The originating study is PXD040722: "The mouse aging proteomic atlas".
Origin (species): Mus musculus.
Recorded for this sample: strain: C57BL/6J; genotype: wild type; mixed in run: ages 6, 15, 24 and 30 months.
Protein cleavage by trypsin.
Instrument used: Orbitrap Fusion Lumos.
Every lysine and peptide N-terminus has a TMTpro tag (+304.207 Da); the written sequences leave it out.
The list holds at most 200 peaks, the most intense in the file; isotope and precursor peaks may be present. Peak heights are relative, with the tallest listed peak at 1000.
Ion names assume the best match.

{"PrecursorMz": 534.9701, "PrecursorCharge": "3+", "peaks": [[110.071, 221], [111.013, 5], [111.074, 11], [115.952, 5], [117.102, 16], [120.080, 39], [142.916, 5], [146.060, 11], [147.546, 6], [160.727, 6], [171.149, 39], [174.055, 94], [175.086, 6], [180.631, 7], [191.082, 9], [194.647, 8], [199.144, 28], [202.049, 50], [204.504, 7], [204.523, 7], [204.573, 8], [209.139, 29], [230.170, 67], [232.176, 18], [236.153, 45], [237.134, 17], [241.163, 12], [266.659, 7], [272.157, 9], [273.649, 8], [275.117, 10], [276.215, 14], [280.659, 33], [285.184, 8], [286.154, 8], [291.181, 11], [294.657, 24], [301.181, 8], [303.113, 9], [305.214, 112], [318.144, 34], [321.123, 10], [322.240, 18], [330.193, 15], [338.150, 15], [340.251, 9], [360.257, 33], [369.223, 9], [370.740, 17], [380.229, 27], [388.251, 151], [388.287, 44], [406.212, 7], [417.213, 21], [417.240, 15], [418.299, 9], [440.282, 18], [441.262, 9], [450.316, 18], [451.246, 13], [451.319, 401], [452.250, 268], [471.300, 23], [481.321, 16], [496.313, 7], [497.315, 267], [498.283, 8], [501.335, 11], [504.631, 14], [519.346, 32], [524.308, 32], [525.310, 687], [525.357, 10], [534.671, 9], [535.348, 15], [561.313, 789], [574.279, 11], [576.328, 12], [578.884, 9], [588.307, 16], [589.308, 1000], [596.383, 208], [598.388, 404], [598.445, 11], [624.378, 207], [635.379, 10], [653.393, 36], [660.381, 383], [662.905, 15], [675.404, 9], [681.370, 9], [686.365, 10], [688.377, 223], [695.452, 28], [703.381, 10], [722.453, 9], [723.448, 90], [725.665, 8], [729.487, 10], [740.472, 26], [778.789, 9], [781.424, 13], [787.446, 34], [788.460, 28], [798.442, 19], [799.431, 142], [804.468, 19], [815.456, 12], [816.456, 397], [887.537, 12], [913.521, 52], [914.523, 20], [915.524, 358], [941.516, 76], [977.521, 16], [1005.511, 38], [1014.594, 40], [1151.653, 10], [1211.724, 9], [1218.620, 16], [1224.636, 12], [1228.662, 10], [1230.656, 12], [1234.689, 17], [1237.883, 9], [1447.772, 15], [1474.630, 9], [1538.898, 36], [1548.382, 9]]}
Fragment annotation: 110.071 = imm(H), 111.074 = imm(H) isotope, 120.080 = imm(F), 171.149 = int. VV-CO, 199.144 = int. VV, 209.139 = int. HV-CO, 237.134 = int. HV, 286.154 = b2-H2O++, 291.181 = y2-NH3++, 305.214 = intact tag, 318.144 = int. VW[Dioxidation], 417.213 = int. VVW[Dioxidation], 451.319 = y1, 452.250 = b1, 525.310 = b2-CH4SO, 561.313 = a2, 576.328 = y6++, 589.308 = b2, 598.388 = y2, 624.378 = b3-CH4SO, 660.381 = a3, 688.377 = b3, 723.448 = b4-CH4SO, 787.446 = b4, 798.442 = y3-H2O, 799.431 = y3-NH3, 816.456 = y3, 915.524 = y4, 941.516 = b5-CH4SO, 977.521 = a5, 1005.511 = b5, 1014.594 = y5, 1151.653 = y6
Suggested sequence: M[Oxidation]HVVW[Dioxidation]FK 0.90
Modified residues: oxidation on M1 and dioxidation on W5 | Calculated mass: 1601.8885 Da | Precursor error: -0.0 ppm | Bond coverage: 6 of 6 | Protein match: Titin (Ttn, A2ASS6) | Taxon: Mus musculus